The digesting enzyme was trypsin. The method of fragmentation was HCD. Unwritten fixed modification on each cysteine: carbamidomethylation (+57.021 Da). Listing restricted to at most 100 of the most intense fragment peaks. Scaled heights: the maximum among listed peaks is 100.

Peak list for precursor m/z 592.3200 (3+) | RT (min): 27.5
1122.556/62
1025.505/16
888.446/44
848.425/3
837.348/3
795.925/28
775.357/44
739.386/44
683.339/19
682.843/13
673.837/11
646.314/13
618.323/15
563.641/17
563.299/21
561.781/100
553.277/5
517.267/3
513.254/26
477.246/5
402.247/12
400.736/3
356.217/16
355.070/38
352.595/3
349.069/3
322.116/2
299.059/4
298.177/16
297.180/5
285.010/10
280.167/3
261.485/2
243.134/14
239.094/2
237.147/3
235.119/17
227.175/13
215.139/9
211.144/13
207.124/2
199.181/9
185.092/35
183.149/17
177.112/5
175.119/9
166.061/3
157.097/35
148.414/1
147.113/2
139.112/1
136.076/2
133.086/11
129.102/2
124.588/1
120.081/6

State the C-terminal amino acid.
R, arginine.

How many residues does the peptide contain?
Peptide length = 15 residues.

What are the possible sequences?
SPLLQ[Deamidated]LPHIEEDNLR (99%)

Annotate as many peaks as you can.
[(175.119, "y1"), (402.247, "y3"), (517.267, "y4"), (646.314, "y5"), (775.357, "y6"), (888.446, "y7"), (1025.505, "y8"), (513.254, "y8^2+"), (1122.556, "y9"), (561.781, "y9^2+"), (618.323, "y10^2+"), (682.843, "y11^2+"), (739.386, "y12^2+"), (795.925, "y13^2+"), (185.092, "b2"), (298.177, "b3"), (673.837, "y11-H2O^2+"), (280.167, "b3-H2O"), (157.097, "a2"), (183.149, "internal-PL-CO"), (199.181, "internal-LL-CO"), (207.124, "internal-PH-CO"), (211.144, "internal-PL"), (215.139, "internal-LQ[Deamidated]-CO"), (227.175, "internal-LL"), (235.119, "internal-PH"), (243.134, "internal-LQ[Deamidated]"), (356.217, "internal-LLQ[Deamidated]"), (477.246, "internal-Q[Deamidated]LPH"), (683.339, "y11^2+ isotope")]

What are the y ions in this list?
y1, y3, y4, y5, y6, y7, y8, y9, y10, y11, y12 and y13.

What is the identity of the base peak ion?
The m/z 561.781 peak is y9^2+, meaning the last 9 residues (PHIEEDNLR), charge 2+.